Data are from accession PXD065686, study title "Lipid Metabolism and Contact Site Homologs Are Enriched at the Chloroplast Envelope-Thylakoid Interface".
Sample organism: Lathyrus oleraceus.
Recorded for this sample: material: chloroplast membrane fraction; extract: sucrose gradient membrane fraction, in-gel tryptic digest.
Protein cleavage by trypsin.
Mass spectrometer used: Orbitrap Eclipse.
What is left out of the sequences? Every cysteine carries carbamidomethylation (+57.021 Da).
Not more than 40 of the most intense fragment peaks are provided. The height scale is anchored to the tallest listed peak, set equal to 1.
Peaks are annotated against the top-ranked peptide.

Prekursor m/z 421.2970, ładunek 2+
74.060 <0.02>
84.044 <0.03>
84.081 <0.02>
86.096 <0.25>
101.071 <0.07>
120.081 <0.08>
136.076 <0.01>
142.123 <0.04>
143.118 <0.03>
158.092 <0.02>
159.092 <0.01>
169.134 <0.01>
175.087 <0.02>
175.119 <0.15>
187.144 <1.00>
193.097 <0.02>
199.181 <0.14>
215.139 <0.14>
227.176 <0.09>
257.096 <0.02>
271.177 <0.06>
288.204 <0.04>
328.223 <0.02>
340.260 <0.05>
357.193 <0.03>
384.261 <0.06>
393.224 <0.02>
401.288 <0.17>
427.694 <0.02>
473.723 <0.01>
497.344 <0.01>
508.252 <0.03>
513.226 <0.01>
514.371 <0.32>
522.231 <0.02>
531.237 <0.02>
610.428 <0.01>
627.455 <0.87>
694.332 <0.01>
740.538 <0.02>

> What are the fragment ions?
175.119,y1 +R
288.204,y2 +I
401.288,y3 +L
514.371,y4 +I
627.455,y5 +I
740.538,y6 +I
215.139,b2 +TI
328.223,b3 +I
158.092,y1-NH3
271.177,y2-NH3
384.261,y3-NH3
497.344,y4-NH3
610.428,y5-NH3
74.060,a1
187.144,a2
199.181,internal II-CO
227.176,internal II
340.260,internal III
86.096,imm(L/I)

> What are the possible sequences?
1) TIIILIR | 99%

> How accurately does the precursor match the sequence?
The mass error is -0.3 ppm, as the calculated m/z is 421.2971.

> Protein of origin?
Acetyl-coenzyme A carboxylase carboxyl transferase subunit beta, chloroplastic (accD, P18823, Pisum sativum), residues 110 to 116; the same sequence is also encoded elsewhere (other genes: 2).

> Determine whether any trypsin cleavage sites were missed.
Zero.